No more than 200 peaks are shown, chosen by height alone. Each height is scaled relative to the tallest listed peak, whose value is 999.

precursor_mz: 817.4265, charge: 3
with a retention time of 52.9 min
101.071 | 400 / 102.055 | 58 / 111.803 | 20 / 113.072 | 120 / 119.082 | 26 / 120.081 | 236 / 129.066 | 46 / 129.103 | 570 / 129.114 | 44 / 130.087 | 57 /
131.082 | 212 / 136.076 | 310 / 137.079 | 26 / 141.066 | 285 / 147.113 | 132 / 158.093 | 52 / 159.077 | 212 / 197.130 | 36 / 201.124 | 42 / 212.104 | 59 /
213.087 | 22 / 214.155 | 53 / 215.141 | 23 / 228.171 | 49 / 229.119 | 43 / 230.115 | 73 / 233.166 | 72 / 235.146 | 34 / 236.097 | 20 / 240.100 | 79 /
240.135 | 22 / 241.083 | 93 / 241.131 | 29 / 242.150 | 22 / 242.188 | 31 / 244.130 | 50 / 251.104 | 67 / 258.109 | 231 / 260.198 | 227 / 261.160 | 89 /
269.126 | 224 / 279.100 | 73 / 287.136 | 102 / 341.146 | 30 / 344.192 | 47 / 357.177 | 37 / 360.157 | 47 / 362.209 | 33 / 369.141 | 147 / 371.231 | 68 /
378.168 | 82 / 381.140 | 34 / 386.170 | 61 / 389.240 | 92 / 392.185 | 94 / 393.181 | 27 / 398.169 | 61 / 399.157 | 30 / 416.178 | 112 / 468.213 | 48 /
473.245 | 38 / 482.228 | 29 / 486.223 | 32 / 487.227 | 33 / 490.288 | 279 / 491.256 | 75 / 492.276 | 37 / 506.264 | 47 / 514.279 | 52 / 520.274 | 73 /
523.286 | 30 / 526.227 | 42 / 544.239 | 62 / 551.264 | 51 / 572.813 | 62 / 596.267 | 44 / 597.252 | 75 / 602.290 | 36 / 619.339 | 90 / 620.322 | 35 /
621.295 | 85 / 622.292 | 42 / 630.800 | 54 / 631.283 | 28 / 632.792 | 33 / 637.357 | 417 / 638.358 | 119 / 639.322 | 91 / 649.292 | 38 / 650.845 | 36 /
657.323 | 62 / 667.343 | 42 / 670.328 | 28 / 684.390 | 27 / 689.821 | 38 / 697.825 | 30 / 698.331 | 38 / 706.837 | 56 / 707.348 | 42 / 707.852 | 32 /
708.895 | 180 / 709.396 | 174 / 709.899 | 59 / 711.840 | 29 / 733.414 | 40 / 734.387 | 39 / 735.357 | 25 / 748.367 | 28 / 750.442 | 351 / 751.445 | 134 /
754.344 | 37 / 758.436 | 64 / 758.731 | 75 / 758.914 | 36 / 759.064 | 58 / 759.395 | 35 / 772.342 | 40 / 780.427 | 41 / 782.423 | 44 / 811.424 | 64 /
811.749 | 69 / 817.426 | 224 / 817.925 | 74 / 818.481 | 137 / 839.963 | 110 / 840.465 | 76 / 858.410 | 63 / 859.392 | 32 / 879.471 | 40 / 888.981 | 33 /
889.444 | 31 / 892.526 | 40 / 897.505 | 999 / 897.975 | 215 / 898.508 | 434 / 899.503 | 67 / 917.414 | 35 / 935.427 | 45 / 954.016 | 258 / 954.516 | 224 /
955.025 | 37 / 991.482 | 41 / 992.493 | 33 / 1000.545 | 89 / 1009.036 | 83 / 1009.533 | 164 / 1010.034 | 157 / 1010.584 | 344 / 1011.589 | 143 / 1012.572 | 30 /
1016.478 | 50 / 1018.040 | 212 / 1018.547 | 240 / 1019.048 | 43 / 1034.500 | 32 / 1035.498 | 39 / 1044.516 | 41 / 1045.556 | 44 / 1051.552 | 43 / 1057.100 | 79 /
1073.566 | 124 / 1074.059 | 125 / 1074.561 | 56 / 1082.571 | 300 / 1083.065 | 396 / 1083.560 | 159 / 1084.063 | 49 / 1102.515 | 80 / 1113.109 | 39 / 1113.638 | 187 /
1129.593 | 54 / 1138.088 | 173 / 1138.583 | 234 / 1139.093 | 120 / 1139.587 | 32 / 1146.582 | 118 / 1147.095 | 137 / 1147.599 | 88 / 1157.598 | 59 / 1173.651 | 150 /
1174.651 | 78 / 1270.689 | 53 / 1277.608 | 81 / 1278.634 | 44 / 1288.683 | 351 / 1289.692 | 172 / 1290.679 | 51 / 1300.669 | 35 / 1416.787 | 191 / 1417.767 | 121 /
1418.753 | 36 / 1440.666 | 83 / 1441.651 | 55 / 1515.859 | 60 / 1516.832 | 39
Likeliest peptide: GTQEQIDYVKDYIFLFTELK
Probability correct: 0.95
Also possible: nothing close
Calculated monoisotopic mass: 2449.2417 Da
Mass error: +6.5 ppm
Matched intensity: 74%
Backbone bonds with an ion: 18 of 19
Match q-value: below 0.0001
Protein match: Uncharacterized protein (MMP0422, Q6M049)
Residues: 63-82
Taxon: Methanococcus maripaludis
Order not shown by the fragments: G1-T2
Assigned peaks: 147.113 is y1+; 260.198 is y2+; 389.240 is y3+; 490.288 is y4+; 637.357 is y5+; 750.442 is y6+; 897.505 is y7+; 1010.584 is y8+; 1173.651 is y9+; 1288.683 is y10+; 1416.787 is y11+; 708.895 is y11++; 1515.859 is y12+; 758.436 is y12++; 839.963 is y13++; 954.016 is y15++; 1018.040 is y16++; 1082.571 is y17++; 1146.582 is y18++; 159.077 is b2+; 287.136 is b3+; 416.178 is b4+; 544.239 is b5+; 657.323 is b6+; 772.342 is b7+; 935.427 is b8+; 1277.608 is b11+; 1440.666 is b12+; 129.103 is y1-H2O+; 130.087 is y1-NH3+; 242.188 is y2-H2O+; 371.231 is y3-H2O+; 619.339 is y5-H2O+; 620.322 is y5-NH3+; 733.414 is y6-NH3+; 1270.689 is y10-H2O+; 1009.036 is y16-H2O++; 1009.533 is y16-NH3++; 1073.566 is y17-H2O++; 1138.088 is y18-NH3++; 141.066 is b2-H2O+; 269.126 is b3-H2O+; 398.169 is b4-H2O+; 399.157 is b4-NH3+; 526.227 is b5-H2O+; 639.322 is b6-H2O+; 754.344 is b7-H2O+; 917.414 is b8-H2O+; 1016.478 is b9-H2O+; 630.800 is b11-NH3++; 711.840 is b12-H2O++; 131.082 is a2+; 811.424 is prec-H2O+++; 817.426 is prec+++; 201.124 is int(ID-CO); 212.104 is int(TQ-H2O); 214.155 is int(QI-CO); 228.171 is int(VK); 229.119 is int(ID); 230.115 is int(TQ); 233.166 is int(IF-CO); 240.100 is int(QE-H2O); 242.150 is int(QI); 244.130 is int(KD); 251.104 is int(DY-CO); 258.109 is int(QE); 261.160 is int(IF); 279.100 is int(DY); 357.177 is int(QID); 362.209 is int(LFT); 378.168 is int(DYV); 386.170 is int(QEQ); 392.185 is int(IDY); 486.223 is int(EQID); 506.264 is int(DYVK); 101.071 is immonium Q; 102.055 is immonium E; 120.081 is immonium F; 136.076 is immonium Y; 137.079 is immonium Y isotope; 638.358 is y5+ isotope; 709.396 is y11++ isotope; 709.899 is y11++ 2nd isotope; 751.445 is y6+ isotope; 840.465 is y13++ isotope; 898.508 is y7+ isotope; 954.516 is y15++ isotope; 955.025 is y15++ 2nd isotope; 1010.034 is y16-NH3++ isotope; 1011.589 is y8+ isotope; 1018.547 is y16++ isotope; 1019.048 is y16++ 2nd isotope; 1074.059 is y17-H2O++ isotope; 1074.561 is y17-H2O++ 2nd isotope; 1083.065 is y17++ isotope; 1083.560 is y17++ 2nd isotope; 1084.063 is y17++ 3rd isotope; 1138.583 is y18-NH3++ isotope; 1139.093 is y18-NH3++ 2nd isotope; 1139.587 is y18-NH3++ 3rd isotope; 1174.651 is y9+ isotope; 1289.692 is y10+ isotope

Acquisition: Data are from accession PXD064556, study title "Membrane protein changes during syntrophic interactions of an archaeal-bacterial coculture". Species in the dataset: Nitratidesulfovibrio vulgaris str. Hildenborough and Methanococcus maripaludis S2. The study examines how membrane proteins change when the methanogenic archaeon Methanococcus maripaludis grows in syntrophic coculture with the bacterium Desulfovibrio vulgaris. Monocultures of each partner and cocultures were grown anaerobically in CCMA medium to stationary phase, in 5 biological replicates each, and analysed by label-free proteomics. Recorded for this sample: treatment: monoculture; material: whole cells; medium: CCMA medium, anaerobic, 37 °C; time: stationary phase. The sample was digested using trypsin. Data were collected with HCD fragmentation on Orbitrap Exploris 480.